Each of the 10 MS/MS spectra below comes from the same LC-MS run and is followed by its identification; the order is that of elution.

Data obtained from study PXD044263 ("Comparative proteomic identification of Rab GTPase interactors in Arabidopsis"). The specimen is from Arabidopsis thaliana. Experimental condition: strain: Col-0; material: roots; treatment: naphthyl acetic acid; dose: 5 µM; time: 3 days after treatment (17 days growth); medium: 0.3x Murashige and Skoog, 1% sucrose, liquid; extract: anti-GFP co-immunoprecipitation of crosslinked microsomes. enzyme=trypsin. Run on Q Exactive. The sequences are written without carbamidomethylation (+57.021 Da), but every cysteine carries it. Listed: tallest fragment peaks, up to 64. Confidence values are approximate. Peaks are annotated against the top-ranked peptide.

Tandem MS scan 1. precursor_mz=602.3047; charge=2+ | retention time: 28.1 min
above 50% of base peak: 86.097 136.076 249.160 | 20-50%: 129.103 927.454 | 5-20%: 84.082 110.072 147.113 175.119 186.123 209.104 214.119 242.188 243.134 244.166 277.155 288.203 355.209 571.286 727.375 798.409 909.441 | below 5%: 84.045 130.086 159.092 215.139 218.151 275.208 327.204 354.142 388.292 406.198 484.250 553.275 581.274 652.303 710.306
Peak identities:
147.113: y1
218.151: y2
355.209: y3
484.250: y4
571.286: y5
727.375: y7
798.409: y8
927.454: y9
277.155: b2
406.198: b3
129.103: y1-H2O
130.086: y1-NH3
553.275: y5-H2O
909.441: y9-H2O
249.160: a2
209.104: int HA
215.139: int IE-CO
243.134: int IE
354.142: int SEH
84.045: imm E-H2O
84.082: imm K-NH3
86.097: imm L/I
110.072: imm H
136.076: imm Y
Proposed sequence: YIEAGVSEHAK, probability 99%
Formula: C53H82N14O18; Intensity explained: 85%; Backbone bonds with an ion: 8 of 10

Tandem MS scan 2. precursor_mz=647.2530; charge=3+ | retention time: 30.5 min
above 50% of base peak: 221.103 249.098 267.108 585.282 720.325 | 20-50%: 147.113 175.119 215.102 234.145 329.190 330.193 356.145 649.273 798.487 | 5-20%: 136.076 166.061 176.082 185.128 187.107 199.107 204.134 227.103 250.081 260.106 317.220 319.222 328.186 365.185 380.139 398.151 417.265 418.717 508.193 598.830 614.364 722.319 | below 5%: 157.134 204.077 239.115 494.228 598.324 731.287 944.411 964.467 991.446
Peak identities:
147.113: y1
234.145: y2
365.185: y3
494.228: y4
720.325: y6
944.411: y8
267.108: b2
398.151: b3
249.098: b2-H2O
380.139: b3-H2O
508.193: b4-H2O
239.115: a2
199.107: int PE-CO
227.103: int PE
260.106: int MQ
356.145: int PEE
136.076: imm Y
Proposed sequence: EHMQYCM(+15.99)SHPEEMSK, probability 99%
Formula: C78H118N22O28S4; Intensity explained: 51%; Backbone bonds with an ion: 8 of 14

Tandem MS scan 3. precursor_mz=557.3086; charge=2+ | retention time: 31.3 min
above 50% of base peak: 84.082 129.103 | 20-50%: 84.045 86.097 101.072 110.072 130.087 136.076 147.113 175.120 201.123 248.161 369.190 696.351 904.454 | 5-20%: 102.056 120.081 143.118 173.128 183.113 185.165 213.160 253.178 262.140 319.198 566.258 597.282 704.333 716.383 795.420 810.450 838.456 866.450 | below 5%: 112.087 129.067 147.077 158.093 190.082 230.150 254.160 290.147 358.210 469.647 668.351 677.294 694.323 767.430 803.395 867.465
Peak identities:
147.113: y1
248.161: y2
319.198: y3
254.160: b2
369.190: b3
597.282: b5
696.351: b6
795.420: b7
866.450: b8
129.103: y1-H2O
130.087: y1-NH3
230.150: y2-H2O
668.351: a6
767.430: a7
84.082: imm K-NH3
112.087: imm R-NH3
Proposed sequence: RPDPMVVATK, probability 99%
Formula: C48H84N14O14S; Intensity explained: 46%; Backbone bonds with an ion: 7 of 9

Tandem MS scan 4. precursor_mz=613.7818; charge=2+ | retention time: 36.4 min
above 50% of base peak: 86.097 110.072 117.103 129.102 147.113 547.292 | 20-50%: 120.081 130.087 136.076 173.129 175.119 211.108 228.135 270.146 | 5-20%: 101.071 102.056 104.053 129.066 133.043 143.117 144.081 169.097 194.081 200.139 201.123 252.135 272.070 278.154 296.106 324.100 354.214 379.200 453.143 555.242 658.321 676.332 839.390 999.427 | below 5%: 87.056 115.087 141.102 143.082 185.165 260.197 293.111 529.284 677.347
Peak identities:
147.113: y1
278.154: y2
379.200: y3
547.292: y5
676.332: y6
839.390: y7
999.427: y8
228.135: b2
129.102: y1-H2O
130.087: y1-NH3
529.284: y5-H2O
658.321: y6-H2O
555.242: y9-H2O²⁺
211.108: b2-NH3
200.139: a2
141.102: int PA-CO
169.097: int PA
252.135: int PAT-H2O
270.146: int PAT
293.111: int YE
296.106: int CY-CO
324.100: int CY
453.143: int CYE
101.071: imm Q
102.056: imm E
104.053: imm M
133.043: imm C(cam)
136.076: imm Y
Proposed sequence: VQCYEPATMK, probability 99%
Formula: C52H83N13O17S2; Intensity explained: 64%; Backbone bonds with an ion: 7 of 9

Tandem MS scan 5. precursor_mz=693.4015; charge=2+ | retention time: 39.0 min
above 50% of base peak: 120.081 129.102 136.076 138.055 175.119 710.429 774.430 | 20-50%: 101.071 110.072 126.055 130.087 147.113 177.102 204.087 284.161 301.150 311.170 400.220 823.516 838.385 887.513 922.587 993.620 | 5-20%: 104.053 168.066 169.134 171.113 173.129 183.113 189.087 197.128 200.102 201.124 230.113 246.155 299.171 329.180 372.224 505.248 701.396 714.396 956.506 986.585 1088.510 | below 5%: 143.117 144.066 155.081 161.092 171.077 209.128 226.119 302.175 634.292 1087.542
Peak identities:
175.119: y1
774.430: y6
887.513: y7
986.585: y8
201.124: b2
329.180: b3
400.220: b4
710.429: y6-CH4SO
823.516: y7-CH4SO
922.587: y8-CH4SO
993.620: y9-CH4SO
183.113: b2-H2O
311.170: b3-H2O
173.129: a2
372.224: a4
299.171: int QAV
301.150: int TQA
101.071: imm Q
104.053: imm M
Proposed sequence: VTQAVLPNM(+15.99)LKR, probability 99%
Formula: C60H108N18O17S; Intensity explained: 46%; Backbone bonds with an ion: 6 of 11

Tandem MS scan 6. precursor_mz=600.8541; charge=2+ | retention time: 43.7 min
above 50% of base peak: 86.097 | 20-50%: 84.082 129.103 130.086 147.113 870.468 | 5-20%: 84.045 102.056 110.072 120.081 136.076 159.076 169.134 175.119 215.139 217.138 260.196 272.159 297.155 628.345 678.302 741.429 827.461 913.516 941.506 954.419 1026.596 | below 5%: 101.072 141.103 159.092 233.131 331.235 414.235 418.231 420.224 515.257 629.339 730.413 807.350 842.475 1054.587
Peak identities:
147.113: y1
260.196: y2
331.235: y3
515.257: b4
628.345: b5
741.429: b6
870.468: b7
941.506: b8
1054.587: b9
129.103: y1-H2O
130.086: y1-NH3
842.475: a7
913.516: a8
1026.596: a9
84.045: imm E-H2O
84.082: imm K-NH3
86.097: imm L/I
101.072: imm Q
102.056: imm E
Proposed sequence: TRQELIEALK, probability 90%
Formula: C52H93N15O17; Intensity explained: 71%; Backbone bonds with an ion: 6 of 9

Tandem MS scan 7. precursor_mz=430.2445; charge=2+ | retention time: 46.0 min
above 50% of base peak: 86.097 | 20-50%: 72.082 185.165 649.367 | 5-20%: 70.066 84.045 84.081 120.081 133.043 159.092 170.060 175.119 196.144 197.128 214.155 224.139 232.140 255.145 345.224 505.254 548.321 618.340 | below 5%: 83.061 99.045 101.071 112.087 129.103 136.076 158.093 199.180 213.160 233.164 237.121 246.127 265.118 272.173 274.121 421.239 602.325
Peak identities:
175.119: y1
232.140: y2
345.224: y3
505.254: y4
618.340: y5
158.093: y1-NH3
224.139: b2-H2O
101.071: a1
214.155: a2
421.239: prec-H2O²⁺
246.127: int LC-CO
274.121: int LC
84.045: imm Q-NH3
86.097: imm L/I
112.087: imm R-NH3
133.043: imm C(cam)
Proposed sequence: QLLCLGR, probability 99%
Formula: C36H66N12O10S; Intensity explained: 52%; Backbone bonds with an ion: 5 of 6

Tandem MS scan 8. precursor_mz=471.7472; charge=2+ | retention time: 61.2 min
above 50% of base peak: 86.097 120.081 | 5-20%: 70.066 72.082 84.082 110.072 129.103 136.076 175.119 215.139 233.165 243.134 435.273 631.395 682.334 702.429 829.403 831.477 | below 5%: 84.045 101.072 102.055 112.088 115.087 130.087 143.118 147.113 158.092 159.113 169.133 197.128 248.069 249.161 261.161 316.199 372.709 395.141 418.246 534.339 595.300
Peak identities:
175.119: y1
435.273: y3
595.300: y4
682.334: y5
829.403: y6
261.161: b2
158.092: y1-NH3
418.246: y3-NH3
233.165: a2
248.069: int SC
395.141: int FSC
86.097: imm L/I
112.088: imm R-NH3
120.081: imm F
Proposed sequence: LFSCFIR, probability 99%
Formula: C44H67N11O10S; Intensity explained: 56%; Backbone bonds with an ion: 5 of 6

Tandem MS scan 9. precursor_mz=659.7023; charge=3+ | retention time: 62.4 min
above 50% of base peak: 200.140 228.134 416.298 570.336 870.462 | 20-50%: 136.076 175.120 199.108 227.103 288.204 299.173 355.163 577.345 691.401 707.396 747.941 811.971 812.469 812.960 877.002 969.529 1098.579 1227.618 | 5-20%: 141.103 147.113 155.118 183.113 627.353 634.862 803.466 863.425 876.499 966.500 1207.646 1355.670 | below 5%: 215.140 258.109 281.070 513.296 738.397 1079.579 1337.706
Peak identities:
147.113: y1
416.298: y3
577.345: y10²⁺
634.862: y11²⁺
691.401: y12²⁺
747.941: y13²⁺
811.971: y14²⁺
876.499: y15²⁺
355.163: b4
200.140: y3-NH3²⁺
803.466: y14-NH3²⁺
812.469: y14²⁺ M+1
877.002: y15²⁺ M+1
Proposed sequence: GAPEQILDLANARPDLRK, probability 90%
Formula: C85H145N27O27; Intensity explained: 40%; Backbone bonds with an ion: 8 of 17
Likely also present: NIAIGGVQEEVYHPNALR (3+), giving y1 175.120, b2 228.134, y2 288.204, b3 299.173, y5 570.336, y6 707.396, y7 870.462, y8 969.529, y9 1098.579, y10 1227.618, y11 1355.670

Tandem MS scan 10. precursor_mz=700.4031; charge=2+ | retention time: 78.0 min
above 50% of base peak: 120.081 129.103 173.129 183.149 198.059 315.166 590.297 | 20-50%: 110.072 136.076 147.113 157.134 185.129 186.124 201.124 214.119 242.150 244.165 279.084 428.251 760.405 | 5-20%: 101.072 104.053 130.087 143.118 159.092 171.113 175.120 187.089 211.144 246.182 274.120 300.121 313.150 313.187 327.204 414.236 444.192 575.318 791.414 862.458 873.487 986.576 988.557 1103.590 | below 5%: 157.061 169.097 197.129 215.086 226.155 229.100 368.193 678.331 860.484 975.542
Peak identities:
147.113: y1
590.297: y6
760.405: y8
873.487: y9
986.576: y10
201.124: b2
315.166: b3
414.236: b4
129.103: y1-H2O
130.087: y1-NH3
173.129: a2
313.150: int PGSA
327.204: int INV
444.192: int PGSAM
104.053: imm M
Proposed sequence: SINVLLGLPGSAMK, probability 99%
Formula: C62H110N16O18S; Intensity explained: 42%; Backbone bonds with an ion: 7 of 13